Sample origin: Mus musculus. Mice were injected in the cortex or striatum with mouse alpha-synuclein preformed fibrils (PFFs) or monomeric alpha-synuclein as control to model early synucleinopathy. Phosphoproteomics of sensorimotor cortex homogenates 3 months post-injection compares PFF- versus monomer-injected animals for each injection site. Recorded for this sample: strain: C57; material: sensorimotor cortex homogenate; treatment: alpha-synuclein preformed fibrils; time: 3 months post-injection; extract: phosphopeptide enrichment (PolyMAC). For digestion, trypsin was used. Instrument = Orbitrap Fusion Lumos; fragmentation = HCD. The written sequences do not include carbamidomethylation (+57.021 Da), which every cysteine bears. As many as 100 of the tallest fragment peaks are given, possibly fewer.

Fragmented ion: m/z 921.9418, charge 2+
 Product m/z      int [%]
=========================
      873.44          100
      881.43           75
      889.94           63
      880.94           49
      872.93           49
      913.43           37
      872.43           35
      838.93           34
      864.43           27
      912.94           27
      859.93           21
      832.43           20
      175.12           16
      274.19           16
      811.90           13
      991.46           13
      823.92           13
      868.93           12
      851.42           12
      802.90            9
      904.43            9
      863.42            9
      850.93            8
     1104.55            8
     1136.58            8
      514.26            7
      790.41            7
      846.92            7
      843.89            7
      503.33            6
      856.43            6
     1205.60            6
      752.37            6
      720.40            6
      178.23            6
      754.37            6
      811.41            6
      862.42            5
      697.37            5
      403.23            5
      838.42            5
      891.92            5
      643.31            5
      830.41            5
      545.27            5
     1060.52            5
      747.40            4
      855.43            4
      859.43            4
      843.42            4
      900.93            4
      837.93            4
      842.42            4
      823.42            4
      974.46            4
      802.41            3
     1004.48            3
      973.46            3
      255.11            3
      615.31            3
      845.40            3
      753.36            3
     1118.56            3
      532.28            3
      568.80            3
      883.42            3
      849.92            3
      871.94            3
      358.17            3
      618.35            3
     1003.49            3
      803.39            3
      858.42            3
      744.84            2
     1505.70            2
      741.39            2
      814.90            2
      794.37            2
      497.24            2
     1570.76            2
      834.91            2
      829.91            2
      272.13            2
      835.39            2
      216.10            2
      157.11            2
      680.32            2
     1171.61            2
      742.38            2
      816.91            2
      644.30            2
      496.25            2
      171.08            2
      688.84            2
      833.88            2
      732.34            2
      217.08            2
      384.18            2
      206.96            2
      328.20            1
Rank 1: DRLEEVREHM(+15.99)EEVR (high)
Mods: oxidation on M10; Molecular formula: C74H123N25O28S; Theoretical neutral mass: 1841.8690 Da; Mass error: +0.0 ppm; Explained intensity: 36%; Bonds covered: 9 of 13; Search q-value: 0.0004; Protein match: Apolipoprotein E (Apoe, P08226); Location: 237-250; Protein's organism: Mus musculus; Neutral mass: 1841.869 Da; Stretches of unproven order: L3-E4, R7-M10
Peak identities: b7-NH3 at 881.43, p-CH4SO++ at 889.94, p-NH3++ at 913.43, y13++ at 864.43, p-H2O++ at 912.94, y13-CH4SO++ at 832.43, y1 at 175.12, y2 at 274.19, y9-CH4SO at 1136.58, b4 at 514.26, y6-CH4SO at 752.37, y3 at 403.23, b5 at 643.31, y13-H2O++ at 855.43, b2-NH3 at 255.11, a5 at 615.31, y4 at 532.28, b12-CH4SO at 1505.70, b4-NH3 at 497.24, b2 at 272.13, y1-H2O at 157.11, b6 at 742.38, b4-H2O at 496.25